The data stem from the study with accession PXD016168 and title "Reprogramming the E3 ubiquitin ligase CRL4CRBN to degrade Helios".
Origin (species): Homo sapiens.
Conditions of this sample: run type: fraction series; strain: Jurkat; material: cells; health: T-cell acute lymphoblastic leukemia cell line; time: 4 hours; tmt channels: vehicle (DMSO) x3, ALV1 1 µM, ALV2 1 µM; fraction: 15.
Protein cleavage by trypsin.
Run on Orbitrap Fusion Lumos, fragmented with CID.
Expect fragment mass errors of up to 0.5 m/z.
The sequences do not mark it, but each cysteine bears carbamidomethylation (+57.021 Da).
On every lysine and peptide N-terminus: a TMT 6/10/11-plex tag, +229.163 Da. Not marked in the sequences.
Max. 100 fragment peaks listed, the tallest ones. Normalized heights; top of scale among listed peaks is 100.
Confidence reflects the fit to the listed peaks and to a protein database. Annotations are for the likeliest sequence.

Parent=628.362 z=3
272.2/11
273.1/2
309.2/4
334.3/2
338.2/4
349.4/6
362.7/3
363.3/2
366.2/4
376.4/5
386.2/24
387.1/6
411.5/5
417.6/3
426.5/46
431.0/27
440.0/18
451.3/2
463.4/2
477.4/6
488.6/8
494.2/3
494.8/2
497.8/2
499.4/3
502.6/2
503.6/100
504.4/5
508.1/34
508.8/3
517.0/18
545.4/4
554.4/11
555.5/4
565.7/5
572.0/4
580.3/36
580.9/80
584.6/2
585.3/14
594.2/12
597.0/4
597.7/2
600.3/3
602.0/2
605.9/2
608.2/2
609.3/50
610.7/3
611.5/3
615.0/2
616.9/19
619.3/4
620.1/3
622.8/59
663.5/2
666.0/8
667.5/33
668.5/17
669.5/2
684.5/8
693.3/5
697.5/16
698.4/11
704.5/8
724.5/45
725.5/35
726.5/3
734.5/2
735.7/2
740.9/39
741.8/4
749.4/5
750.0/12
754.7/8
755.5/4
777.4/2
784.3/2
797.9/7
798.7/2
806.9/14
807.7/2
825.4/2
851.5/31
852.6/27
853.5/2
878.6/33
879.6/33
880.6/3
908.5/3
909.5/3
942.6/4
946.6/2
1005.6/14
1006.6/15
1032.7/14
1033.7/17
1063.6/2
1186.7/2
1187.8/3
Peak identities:
- 272.2: y2
- 386.2: y3
- 499.4: y4
- 697.5: y6
- 851.5: y8
- 426.5: y8 2+
- 908.5: y9
- 1005.6: y10
- 503.6: y10 2+
- 580.3: y12 2+
- 609.3: y13 2+
- 554.4: b4
- 667.5: b5
- 724.5: b6
- 878.6: b8
- 440.0: b8 2+
- 488.6: b9 2+
- 1032.7: b10
- 517.0: b10 2+
- 1186.7: b12
- 594.2: b12 2+
- 806.9: b16 2+
- 508.1: b10-H2O 2+
- 622.8: precursor-H2O 3+
- 387.1: y3 13C
- 555.5: b4 13C
- 668.5: b5 13C
Matches: {"PGGLLGPGPGPGPTLNPR": "high, 99%"}
Chemical formula: C82[13C]4H140N23[15N]O23
Monoisotopic mass: 1882.0628 Da
Cleavages seen: 10 of 17
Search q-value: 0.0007
Protein match: Decreased expression in renal and prostate cancer protein (DERPC, P0CG12)
Position in protein: 115-132
Protein's organism: Homo sapiens
Precursor neutral mass: 1882.064 Da
Order not shown by the fragments: P1-L4, P7-G8, P11-G12, P13-T14, P17-R18